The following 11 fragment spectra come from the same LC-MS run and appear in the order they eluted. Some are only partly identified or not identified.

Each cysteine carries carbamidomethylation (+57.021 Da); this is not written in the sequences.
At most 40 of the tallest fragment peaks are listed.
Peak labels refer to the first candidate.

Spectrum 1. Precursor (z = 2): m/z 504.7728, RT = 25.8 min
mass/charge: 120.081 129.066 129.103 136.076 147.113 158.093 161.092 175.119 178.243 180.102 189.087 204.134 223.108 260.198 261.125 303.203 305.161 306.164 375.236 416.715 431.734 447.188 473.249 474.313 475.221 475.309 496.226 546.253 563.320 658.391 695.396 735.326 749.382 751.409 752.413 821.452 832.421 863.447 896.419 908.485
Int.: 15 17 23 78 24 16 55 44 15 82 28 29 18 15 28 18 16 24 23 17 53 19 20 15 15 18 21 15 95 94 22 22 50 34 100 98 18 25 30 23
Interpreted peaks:
y7 13C	752.413
Imm-Y	136.076
y1	175.119
y7	751.409
y3	375.236
b2	129.066
y1-NH3	158.093
Top candidate: GAQGGYVLSR via the M+1 peak
Reliability: more likely than not, 70%

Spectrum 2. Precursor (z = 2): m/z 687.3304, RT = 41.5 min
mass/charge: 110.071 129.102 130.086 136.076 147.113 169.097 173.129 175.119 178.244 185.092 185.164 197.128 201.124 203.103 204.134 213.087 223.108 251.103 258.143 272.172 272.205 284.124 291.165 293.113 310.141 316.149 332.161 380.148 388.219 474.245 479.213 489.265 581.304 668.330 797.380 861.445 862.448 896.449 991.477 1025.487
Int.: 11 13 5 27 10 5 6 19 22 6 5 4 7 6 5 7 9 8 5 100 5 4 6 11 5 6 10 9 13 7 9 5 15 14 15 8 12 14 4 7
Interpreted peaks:
y4	388.219
y1-H2O	129.102
y8 13C	862.448
y1	147.113
y8	861.445
b2	213.087
y3	291.165
a2	185.092
y2	204.134
y1-NH3	130.086
y5	489.265
b3	284.124
Top candidate: DPANNPFQTPSGK via the M+1 peak
Reliability: almost certain, 99%

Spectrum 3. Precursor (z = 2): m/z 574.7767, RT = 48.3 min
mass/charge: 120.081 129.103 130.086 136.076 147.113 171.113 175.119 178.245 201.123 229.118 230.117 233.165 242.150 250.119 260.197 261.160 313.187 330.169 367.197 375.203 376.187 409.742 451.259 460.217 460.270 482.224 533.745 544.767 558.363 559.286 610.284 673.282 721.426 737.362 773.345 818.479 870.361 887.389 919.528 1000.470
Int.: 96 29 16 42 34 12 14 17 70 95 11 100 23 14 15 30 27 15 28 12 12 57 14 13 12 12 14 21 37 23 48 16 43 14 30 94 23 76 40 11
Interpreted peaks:
a2	233.165
Imm-F	120.081
y8	887.389
y6	610.284
Imm-Y	136.076
y1	147.113
b2	261.160
y7	773.345
y1-H2O	129.103
y3	367.197
y8-NH3	870.361
y1-NH3	130.086
y4	482.224
b3	375.203
y9	1000.470
Top candidate: FLNYGADGYK via the M+1 peak
Reliability: almost certain, 99%

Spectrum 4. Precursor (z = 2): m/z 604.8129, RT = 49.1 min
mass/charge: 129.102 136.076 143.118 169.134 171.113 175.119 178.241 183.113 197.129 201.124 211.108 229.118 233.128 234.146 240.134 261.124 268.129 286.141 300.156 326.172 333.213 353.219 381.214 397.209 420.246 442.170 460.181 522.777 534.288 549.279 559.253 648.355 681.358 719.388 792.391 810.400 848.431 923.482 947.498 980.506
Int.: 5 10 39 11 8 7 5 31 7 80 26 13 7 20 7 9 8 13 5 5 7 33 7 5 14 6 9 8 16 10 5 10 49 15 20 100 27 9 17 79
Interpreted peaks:
y7	810.400
a2	201.124
y9	980.506
y6	681.358
int GI-CO	143.118
b2-H2O	211.108
y7-H2O	792.391
y2	234.146
y5	534.288
y4	420.246
b3	286.141
b2	229.118
y8	923.482
b3-H2O	268.129
int GI	171.113
b4-H2O	381.214
y3	333.213
int GIE	300.156
y1-H2O	129.102
Top candidate: EVGIEFNSVSK
Reliability: almost certain, 99%

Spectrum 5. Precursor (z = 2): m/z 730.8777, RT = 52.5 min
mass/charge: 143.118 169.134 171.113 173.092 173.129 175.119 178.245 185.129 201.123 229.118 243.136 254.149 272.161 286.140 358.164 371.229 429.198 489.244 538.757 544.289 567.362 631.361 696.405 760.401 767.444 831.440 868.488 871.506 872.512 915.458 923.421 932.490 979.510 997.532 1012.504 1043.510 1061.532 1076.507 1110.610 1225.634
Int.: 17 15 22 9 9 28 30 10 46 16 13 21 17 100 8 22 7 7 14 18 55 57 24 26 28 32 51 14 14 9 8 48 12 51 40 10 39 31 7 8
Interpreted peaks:
b3	286.140
y5	631.361
y5-CH4SO	567.362
y8-CH4SO	868.488
y9-CH4SO	997.532
y8	932.490
y9	1061.532
y7	831.440
y7-CH4SO	767.444
y1	175.119
y6	760.401
y6-CH4SO	696.405
b2	171.113
a2	143.118
y8-NH3	915.458
int DIE	358.164
int ADIE	429.198
y10-CH4SO	1110.610
Top candidate: VADIETAEPIM[Oxidation]VR via the M+1 peak
Reliability: almost certain, 99%

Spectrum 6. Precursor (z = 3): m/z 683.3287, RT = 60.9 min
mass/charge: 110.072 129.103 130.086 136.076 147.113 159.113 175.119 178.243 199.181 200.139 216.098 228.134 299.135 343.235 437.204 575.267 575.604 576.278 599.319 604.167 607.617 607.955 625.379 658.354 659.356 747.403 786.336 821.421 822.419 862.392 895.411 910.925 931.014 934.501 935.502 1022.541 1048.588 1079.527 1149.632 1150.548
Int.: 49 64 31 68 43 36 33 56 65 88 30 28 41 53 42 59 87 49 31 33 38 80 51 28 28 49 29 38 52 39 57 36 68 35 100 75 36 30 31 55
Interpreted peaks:
a2	200.139
y15(3+) 13C	575.604
y16(3+) 13C	607.955
Imm-Y	136.076
y15(3+)	575.267
y10	1150.548
Imm-H	110.072
y15(2+)	862.392
y16(3+)	607.617
y16(2+)	910.925
y6	786.336
b2	228.134
Top candidate: NLPPPDTYPPAVHQAMHY
Reliability: about even, 60%

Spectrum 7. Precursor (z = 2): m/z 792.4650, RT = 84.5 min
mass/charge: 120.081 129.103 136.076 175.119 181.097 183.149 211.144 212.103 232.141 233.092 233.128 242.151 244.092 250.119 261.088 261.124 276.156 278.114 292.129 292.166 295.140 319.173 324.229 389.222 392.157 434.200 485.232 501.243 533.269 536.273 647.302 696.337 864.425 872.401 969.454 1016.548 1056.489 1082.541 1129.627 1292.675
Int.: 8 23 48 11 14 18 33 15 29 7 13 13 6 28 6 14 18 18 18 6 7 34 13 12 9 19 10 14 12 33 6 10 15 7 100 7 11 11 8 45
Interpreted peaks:
b2	242.151
y1	175.119
y10	1129.627
y9	1016.548
Top candidate: LQVILLQDGEVVTR via the M+1 peak
Reliability: less likely, 35%
Not ruled out: LQVLLLQDGEVVTR via the M+1 peak (less likely, 20%)
These differ only by I and L, which have the same mass.

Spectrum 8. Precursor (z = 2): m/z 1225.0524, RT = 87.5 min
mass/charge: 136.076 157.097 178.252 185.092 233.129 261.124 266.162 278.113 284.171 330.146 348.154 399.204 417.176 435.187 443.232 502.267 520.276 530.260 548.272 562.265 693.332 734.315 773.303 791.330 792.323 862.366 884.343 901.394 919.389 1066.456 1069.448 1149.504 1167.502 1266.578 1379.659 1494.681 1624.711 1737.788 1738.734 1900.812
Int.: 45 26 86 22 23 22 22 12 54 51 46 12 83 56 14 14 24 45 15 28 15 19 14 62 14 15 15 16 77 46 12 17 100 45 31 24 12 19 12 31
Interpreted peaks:
y11	1167.502
b4-H2O	417.176
y9	919.389
y7	791.330
b4	435.187
y2	284.171
b3-H2O	330.146
b3	348.154
y10	1066.456
Imm-Y	136.076
b5-H2O	530.260
y12	1266.578
y17	1900.812
y13	1379.659
y4	562.265
a2	157.097
a5	520.276
y14	1494.681
int PY-CO	233.129
y2-H2O	266.162
int PY	261.124
b2	185.092
y16	1737.788
y6	734.315
y11-H2O	1149.504
y9-H2O	901.394
b5	548.272
b6-H2O	693.332
y8	862.366
int YN	278.113
b9	1069.448
y3	399.204
Top candidate: SPYSIYNEDLVTFGAGGDYDHK via the M+1 peak
Reliability: almost certain, 99%

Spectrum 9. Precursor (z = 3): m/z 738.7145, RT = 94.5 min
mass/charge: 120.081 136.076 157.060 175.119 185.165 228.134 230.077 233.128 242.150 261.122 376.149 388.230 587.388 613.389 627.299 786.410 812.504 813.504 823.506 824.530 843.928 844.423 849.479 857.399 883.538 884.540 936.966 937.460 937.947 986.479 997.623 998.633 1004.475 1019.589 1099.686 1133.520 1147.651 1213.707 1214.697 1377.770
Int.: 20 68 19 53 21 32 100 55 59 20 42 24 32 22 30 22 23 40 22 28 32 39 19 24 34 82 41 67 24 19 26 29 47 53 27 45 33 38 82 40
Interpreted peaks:
y17(2+) 13C	937.460
b3	242.150
y1	175.119
y9	1019.589
y17(2+)	936.966
y15(2+) 13C	844.423
y10	1147.651
y15(2+)	843.928
y5	587.388
y14(2+)	786.410
Imm-F	120.081
y7	849.479
Top candidate: AGLVGEDGETHQGLFDVSLLR via the M+1 peak
Reliability: highly likely, 90%

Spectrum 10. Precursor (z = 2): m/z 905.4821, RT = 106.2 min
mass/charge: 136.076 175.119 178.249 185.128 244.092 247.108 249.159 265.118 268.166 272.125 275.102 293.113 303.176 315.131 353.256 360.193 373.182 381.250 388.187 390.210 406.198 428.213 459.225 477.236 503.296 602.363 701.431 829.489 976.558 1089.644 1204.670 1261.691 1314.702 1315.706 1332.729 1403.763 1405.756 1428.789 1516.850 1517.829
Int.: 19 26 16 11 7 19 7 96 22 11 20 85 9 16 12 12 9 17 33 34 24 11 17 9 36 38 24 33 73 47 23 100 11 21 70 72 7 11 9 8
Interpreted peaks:
y11	1261.691
a2	265.118
b2	293.113
y8	976.558
y13	1403.763
y12	1332.729
y9	1089.644
y5	602.363
y4	503.296
y3	390.210
b3-H2O	388.187
y7	829.489
y1	175.119
b3	406.198
y6	701.431
y10	1204.670
y12-NH3	1315.706
b2-H2O	275.102
Imm-Y	136.076
b4-H2O	459.225
int AAGD	315.131
int IA	185.128
b4	477.236
y2	303.176
y14	1516.850
y3-NH3	373.182
int AGD	244.092
Top candidate: EYIAAGDIFQVVLSQR via the M+1 peak
Reliability: almost certain, 99%

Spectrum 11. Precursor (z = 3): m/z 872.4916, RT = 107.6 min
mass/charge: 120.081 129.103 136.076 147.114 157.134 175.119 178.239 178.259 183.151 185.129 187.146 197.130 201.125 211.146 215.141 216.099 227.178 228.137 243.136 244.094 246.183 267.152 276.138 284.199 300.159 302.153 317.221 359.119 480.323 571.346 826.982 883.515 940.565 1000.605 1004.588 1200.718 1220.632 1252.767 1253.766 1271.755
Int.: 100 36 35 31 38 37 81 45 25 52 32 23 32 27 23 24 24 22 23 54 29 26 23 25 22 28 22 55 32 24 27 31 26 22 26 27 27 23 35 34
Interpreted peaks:
Imm-F	120.081
b2	185.129
a2	157.134
y1-H2O	129.103
y17(2+)	883.515
y1	147.114
y2	246.183
y16(2+)	826.982
y19(2+)	1004.588
y6-NH3	571.346
y4-NH3(2+)	215.141
Top candidate: LAFFQELLAALEEQRPAVAATVVK via the M+1 peak
Reliability: highly likely, 85%

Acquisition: The sample derives from Moorella thermoacetica ATCC 39073. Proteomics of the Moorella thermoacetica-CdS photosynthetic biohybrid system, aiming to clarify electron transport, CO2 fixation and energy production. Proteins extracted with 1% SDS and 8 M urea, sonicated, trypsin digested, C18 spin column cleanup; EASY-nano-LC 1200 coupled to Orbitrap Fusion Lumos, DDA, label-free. Sample conditions: strain: ATCC 39073. Proteins were subjected to digestion with trypsin. Fragment spectra were generated by HCD and measured on Orbitrap Fusion Lumos.